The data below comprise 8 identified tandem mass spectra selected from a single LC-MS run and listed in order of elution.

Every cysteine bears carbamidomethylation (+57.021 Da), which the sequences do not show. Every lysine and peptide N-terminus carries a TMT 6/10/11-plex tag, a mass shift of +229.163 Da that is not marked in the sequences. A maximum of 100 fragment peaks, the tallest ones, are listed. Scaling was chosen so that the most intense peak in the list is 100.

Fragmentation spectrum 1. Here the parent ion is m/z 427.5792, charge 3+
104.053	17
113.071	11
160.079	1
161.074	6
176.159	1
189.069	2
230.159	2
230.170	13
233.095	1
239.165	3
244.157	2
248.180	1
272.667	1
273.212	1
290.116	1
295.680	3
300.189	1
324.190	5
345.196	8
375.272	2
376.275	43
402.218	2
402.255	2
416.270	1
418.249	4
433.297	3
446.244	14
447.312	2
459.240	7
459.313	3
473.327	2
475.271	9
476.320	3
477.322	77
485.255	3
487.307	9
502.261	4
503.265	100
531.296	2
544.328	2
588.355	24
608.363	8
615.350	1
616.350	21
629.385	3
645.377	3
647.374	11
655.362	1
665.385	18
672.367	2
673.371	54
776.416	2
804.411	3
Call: DTGIGMTK - 99%
Molecular formula: C49[13C]8H99N11[15N]2O17S
Mass error: -4.2 ppm
Matched intensity: 87%
Neutral mass: 1279.716 Da
Residues whose order the peaks leave open: none
Fragment ions:
y(1): 376.275
y(2): 477.322
y(2)++: 239.165
y(3): 608.363
y(4): 665.385
y(6)++: 418.249
b(1): 345.196
b(2): 446.244
b(3): 503.265
b(4): 616.350
b(5): 673.371
b(6): 804.411
y(2)-H2O: 459.313
y(2)-H2O++: 230.159
y(3)-H2O++: 295.680
y(4)-H2O: 647.374
y(4)-H2O++: 324.190
b(3)-H2O: 485.255
b(5)-H2O: 655.362
a(3): 475.271
a(4): 588.355
a(5): 645.377
a(6): 776.416
internal GM-CO: 161.074
internal GM: 189.069
internal MT: 233.095
internal GMT: 290.116
imm(M): 104.053
tag ion: 230.170

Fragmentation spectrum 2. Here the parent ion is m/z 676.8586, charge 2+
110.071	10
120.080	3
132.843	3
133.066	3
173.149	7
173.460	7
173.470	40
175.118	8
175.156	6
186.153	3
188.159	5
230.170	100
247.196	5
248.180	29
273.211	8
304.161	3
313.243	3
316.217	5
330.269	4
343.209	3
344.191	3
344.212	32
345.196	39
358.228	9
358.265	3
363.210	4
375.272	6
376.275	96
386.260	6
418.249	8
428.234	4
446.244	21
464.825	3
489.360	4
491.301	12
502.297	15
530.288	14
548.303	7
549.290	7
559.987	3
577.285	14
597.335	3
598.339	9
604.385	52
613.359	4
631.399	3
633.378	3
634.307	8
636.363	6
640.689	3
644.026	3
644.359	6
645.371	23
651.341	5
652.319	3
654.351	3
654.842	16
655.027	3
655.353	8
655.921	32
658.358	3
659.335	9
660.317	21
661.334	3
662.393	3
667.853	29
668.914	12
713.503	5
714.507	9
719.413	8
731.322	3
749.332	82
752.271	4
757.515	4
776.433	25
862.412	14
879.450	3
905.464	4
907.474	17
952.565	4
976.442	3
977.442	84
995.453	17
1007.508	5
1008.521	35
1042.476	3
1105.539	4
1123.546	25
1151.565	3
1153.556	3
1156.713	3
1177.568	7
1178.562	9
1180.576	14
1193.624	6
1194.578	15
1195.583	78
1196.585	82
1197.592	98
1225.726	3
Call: DTMGDLDK - 99%
Molecular formula: C51[13C]8H99N11[15N]2O20S
Mass error: -2.4 ppm
Matched intensity: 44%
Neutral mass: 1351.703 Da
Residues whose order the peaks leave open: none
Fragment ions:
y(1): 376.275
y(2): 491.301
y(3): 604.385
y(4): 719.413
y(5): 776.433
y(6): 907.474
y(7): 1008.521
b(1): 345.196
b(2): 446.244
b(3): 577.285
b(4): 634.307
b(5): 749.332
b(6): 862.412
b(7): 977.442
y(1)-H2O: 358.265
b(2)-H2O: 428.234
b(5)-H2O: 731.322
a(2): 418.249
a(3): 549.290
precursor-H2O++: 667.853
tag ion: 230.170

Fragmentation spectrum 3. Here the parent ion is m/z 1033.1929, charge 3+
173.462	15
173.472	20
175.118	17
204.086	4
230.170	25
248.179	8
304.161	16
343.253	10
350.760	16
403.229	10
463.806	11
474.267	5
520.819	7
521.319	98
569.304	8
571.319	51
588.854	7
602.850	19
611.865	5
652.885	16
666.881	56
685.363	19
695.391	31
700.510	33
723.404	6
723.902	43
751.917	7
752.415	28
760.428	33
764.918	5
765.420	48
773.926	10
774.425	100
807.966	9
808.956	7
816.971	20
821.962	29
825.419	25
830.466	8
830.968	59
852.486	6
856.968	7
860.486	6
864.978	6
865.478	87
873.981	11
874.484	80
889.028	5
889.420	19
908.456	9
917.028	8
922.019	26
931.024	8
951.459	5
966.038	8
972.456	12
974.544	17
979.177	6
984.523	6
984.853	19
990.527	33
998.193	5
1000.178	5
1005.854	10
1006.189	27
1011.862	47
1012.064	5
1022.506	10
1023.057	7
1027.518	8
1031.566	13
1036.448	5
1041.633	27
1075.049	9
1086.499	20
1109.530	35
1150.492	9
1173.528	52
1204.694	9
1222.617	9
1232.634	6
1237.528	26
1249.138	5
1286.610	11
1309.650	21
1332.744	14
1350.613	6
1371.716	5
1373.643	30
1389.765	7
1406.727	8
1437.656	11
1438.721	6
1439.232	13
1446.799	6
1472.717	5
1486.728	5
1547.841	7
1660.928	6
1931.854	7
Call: LKPEDYQGGTISISNM(+15.99)GM(+15.99)NPAVER - 99%
Molecular formula: C126[13C]8H219N33[15N]2O44S2
Mass error: -1.8 ppm
Matched intensity: 70%
Neutral mass: 3096.557 Da
Residues whose order the peaks leave open: P3-E4, G17-M18
Fragment ions:
y(1): 175.118
y(2): 304.161
y(3): 403.229
y(4): 474.267
y(5): 571.319
y(6): 685.363
y(8): 889.420
y(9): 1036.448
y(10): 1150.492
y(11): 1237.528
y(12): 1350.613
b(1): 343.253
b(2): 700.510
b(2)++: 350.760
b(4)++: 463.806
b(5): 1041.633
b(5)++: 521.319
b(6): 1204.694
b(6)++: 602.850
b(7): 1332.744
b(7)++: 666.881
b(8): 1389.765
b(8)++: 695.391
b(9): 1446.799
b(9)++: 723.902
b(10): 1547.841
b(10)++: 774.425
b(11): 1660.928
b(11)++: 830.968
b(12)++: 874.484
b(13)++: 931.024
b(14)++: 974.544
b(15)++: 1031.566
y(8)-CH4SO: 825.419
y(9)-CH4SO: 972.456
y(10)-CH4SO: 1086.499
y(11)-CH4SO: 1173.528
y(12)-CH4SO: 1286.610
y(13)-CH4SO: 1373.643
y(14)-CH4SO: 1486.728
b(10)-H2O++: 765.420
b(11)-H2O++: 821.962
b(12)-H2O++: 865.478
b(13)-H2O++: 922.019
b(15)-NH3++: 1023.057
precursor-CH4SO+++: 1011.862
precursor-NH3+++: 1027.518
tag ion: 230.170

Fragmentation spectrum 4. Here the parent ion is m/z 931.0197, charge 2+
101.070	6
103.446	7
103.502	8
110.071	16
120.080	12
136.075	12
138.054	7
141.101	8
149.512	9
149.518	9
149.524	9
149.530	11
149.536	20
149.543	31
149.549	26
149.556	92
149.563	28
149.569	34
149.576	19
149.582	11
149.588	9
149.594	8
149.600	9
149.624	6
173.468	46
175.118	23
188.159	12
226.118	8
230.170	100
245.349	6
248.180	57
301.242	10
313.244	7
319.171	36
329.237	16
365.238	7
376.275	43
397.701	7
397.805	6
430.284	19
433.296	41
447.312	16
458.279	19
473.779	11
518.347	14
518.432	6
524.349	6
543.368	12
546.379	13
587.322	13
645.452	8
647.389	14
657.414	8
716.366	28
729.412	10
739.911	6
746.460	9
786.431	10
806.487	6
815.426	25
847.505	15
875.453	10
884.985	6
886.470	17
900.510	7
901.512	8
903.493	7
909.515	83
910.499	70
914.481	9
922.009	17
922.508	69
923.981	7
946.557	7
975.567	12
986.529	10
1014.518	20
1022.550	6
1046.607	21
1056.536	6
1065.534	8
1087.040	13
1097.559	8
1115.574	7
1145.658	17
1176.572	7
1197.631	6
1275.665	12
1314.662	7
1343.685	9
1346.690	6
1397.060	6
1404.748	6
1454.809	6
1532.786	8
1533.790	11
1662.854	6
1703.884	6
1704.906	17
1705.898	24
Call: VEEEVAQTVEAAK - 99%
Molecular formula: C75[13C]8H139N17[15N]2O28
Mass error: +0.1 ppm
Matched intensity: 34%
Neutral mass: 1860.025 Da
Residues whose order the peaks leave open: none
Fragment ions:
y(1): 376.275
y(2): 447.312
y(3): 518.347
y(4): 647.389
y(5): 746.460
y(6): 847.505
y(7): 975.567
y(8): 1046.607
y(9): 1145.658
y(12): 1532.786
b(1): 329.237
b(2): 458.279
b(3): 587.322
b(4): 716.366
b(5): 815.426
b(6): 886.470
b(7): 1014.518
b(8): 1115.574
b(10): 1343.685
b(8)-H2O: 1097.559
a(1): 301.242
a(2): 430.284
a(7): 986.529
precursor-H2O++: 922.009
precursor-NH3++: 922.508
imm(Q): 101.070
tag ion: 230.170
y(12) iso1: 1533.790

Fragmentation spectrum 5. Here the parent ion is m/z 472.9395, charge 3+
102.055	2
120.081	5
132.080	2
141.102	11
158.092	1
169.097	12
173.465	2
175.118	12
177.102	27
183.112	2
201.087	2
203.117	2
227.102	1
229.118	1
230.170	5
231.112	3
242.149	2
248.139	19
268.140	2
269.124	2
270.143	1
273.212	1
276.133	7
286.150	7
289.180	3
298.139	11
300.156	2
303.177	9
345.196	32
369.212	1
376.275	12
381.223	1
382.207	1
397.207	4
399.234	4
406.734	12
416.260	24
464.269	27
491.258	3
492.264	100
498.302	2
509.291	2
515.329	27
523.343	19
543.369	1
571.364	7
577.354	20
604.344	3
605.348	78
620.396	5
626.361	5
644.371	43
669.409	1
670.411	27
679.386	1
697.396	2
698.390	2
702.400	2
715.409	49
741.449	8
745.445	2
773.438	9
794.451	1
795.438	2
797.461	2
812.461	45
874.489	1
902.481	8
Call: DFIPAEVLQR - 99%
Molecular formula: C62[13C]4H106N15[15N]O18
Mass error: -0.6 ppm
Matched intensity: 78%
Neutral mass: 1415.797 Da
Residues whose order the peaks leave open: none
Fragment ions:
y(1): 175.118
y(2): 303.177
y(3): 416.260
y(4): 515.329
y(5): 644.371
y(6): 715.409
y(7): 812.461
y(7)++: 406.734
b(1): 345.196
b(2): 492.264
b(3): 605.348
b(4): 702.400
b(5): 773.438
b(6): 902.481
y(1)-NH3: 158.092
y(2)-NH3: 286.150
y(3)-NH3: 399.234
y(4)-NH3: 498.302
y(5)-H2O: 626.361
y(6)-H2O: 697.396
y(7)-H2O: 794.451
y(7)-NH3: 795.438
a(2): 464.269
a(3): 577.354
a(5): 745.445
a(6): 874.489
internal PA-CO: 141.102
internal PA: 169.097
internal AE: 201.087
internal EV: 229.118
internal LQ: 242.149
internal PAE: 298.139
internal AEV: 300.156
internal PAEV: 397.207
imm(E): 102.055
imm(F): 120.081
tag ion: 230.170

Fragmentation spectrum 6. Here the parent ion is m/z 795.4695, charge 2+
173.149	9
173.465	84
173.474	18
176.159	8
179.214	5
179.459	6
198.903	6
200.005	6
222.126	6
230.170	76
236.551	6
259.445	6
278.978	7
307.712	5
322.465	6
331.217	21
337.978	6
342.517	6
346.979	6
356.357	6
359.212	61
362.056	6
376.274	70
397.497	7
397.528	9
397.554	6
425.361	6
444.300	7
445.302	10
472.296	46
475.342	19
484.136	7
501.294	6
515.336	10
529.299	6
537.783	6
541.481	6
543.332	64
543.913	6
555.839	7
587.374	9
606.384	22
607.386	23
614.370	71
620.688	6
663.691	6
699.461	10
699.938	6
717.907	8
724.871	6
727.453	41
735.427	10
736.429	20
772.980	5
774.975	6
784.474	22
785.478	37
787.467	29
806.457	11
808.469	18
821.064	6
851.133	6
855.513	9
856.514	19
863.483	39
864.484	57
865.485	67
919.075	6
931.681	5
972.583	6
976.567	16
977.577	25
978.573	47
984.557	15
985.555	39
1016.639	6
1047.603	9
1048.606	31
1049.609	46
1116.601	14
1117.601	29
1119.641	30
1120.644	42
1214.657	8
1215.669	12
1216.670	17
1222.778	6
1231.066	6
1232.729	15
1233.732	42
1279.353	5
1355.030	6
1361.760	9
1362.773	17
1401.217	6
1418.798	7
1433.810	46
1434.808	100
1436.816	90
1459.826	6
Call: ELAALGAEMVK - 99%
Molecular formula: C65[13C]8H126N14[15N]2O20S
Mass error: -1.2 ppm
Matched intensity: 34%
Neutral mass: 1588.924 Da
Residues whose order the peaks leave open: none
Fragment ions:
y(1): 376.274
y(2): 475.342
y(3): 606.384
y(4): 735.427
y(5): 806.457
y(6): 863.483
y(7): 976.567
y(8): 1047.603
b(1): 359.212
b(2): 472.296
b(3): 543.332
b(4): 614.370
b(5): 727.453
b(6): 784.474
b(7): 855.513
b(8): 984.557
b(10): 1214.657
a(1): 331.217
a(2): 444.300
a(3): 515.336
a(5): 699.461
tag ion: 230.170
b(10) iso1: 1215.669
b(10) iso2: 1216.670

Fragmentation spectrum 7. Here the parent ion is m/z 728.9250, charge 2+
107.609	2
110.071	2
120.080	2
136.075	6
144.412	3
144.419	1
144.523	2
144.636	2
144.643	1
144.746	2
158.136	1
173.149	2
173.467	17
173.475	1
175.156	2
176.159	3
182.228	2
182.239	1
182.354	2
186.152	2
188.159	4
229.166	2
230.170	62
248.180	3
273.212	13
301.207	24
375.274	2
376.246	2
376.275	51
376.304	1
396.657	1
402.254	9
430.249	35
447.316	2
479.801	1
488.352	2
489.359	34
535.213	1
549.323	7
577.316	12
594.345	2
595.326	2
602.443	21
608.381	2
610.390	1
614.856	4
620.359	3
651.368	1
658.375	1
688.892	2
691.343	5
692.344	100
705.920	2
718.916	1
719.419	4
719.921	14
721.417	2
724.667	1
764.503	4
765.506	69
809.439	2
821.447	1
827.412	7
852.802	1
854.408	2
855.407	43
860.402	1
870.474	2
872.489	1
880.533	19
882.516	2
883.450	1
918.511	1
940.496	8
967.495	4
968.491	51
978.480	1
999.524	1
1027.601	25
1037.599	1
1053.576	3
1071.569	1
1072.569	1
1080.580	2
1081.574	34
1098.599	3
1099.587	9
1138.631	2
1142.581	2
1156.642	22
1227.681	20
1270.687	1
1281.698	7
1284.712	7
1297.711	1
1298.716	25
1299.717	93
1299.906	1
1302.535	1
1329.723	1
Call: AEFDYLLK - 99%
Molecular formula: C64[13C]8H111N11[15N]2O18
Mass error: -1.7 ppm
Matched intensity: 69%
Neutral mass: 1455.835 Da
Residues whose order the peaks leave open: none
Fragment ions:
y(1): 376.275
y(2): 489.359
y(3): 602.443
y(4): 765.506
y(5): 880.533
y(6): 1027.601
y(7): 1156.642
b(1): 301.207
b(2): 430.249
b(3): 577.316
b(4): 692.344
b(5): 855.407
b(6): 968.491
b(7): 1081.574
y(7)-H2O: 1138.631
a(1): 273.212
a(2): 402.254
a(3): 549.323
a(5): 827.412
a(6): 940.496
a(7): 1053.576
precursor-H2O++: 719.921
imm(F): 120.080
imm(Y): 136.075
tag ion: 230.170

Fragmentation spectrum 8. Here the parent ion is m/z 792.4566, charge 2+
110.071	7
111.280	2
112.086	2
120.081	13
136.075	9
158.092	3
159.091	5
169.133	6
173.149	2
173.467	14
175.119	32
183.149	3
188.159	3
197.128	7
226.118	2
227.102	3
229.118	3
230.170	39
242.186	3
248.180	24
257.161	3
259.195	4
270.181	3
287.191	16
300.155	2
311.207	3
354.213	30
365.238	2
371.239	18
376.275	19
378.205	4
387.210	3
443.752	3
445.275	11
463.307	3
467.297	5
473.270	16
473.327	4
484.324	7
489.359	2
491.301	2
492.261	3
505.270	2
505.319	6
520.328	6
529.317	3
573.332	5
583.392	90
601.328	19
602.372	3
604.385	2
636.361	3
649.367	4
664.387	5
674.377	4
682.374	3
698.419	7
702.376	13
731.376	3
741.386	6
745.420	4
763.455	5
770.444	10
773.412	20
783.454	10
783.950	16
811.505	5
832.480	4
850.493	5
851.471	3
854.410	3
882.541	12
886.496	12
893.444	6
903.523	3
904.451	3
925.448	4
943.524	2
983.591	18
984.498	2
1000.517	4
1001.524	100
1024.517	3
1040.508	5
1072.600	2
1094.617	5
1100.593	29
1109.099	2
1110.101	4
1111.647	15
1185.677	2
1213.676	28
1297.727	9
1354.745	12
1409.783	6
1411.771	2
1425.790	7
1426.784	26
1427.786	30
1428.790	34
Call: GWQTALDVLPVR - 99%
Molecular formula: C70[13C]4H119N18[15N]O19
Mass error: -3.0 ppm
Matched intensity: 64%
Neutral mass: 1582.899 Da
Residues whose order the peaks leave open: P10-V11
Fragment ions:
y(1): 175.119
y(3): 371.239
y(4): 484.324
y(5): 583.392
y(6): 698.419
y(7): 811.505
y(8): 882.541
y(9): 983.591
y(10): 1111.647
y(11): 1297.727
y(11)++: 649.367
b(1): 287.191
b(2): 473.270
b(3): 601.328
b(4): 702.376
b(5): 773.412
b(6): 886.496
b(7): 1001.524
b(8): 1100.593
b(9): 1213.676
y(1)-NH3: 158.092
y(2)-NH3: 257.161
y(3)-NH3: 354.213
y(4)-NH3: 467.297
y(10)-NH3: 1094.617
b(7)-NH3: 984.498
a(1): 259.195
a(2): 445.275
a(3): 573.332
a(4): 674.377
a(5): 745.420
a(8): 1072.600
a(9): 1185.677
precursor-H2O++: 783.454
precursor-NH3++: 783.950
internal PV-CO: 169.133
internal PV: 197.128
internal LD: 229.118
internal ALD: 300.155
imm(R-NH3): 112.086
imm(W): 159.091
tag ion: 230.170

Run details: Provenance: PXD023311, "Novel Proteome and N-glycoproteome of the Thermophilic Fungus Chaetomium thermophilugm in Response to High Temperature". organism=Thermochaetoides thermophila. Protease for the digest: trypsin. MS/MS on Q Exactive Plus, fragmentation by HCD.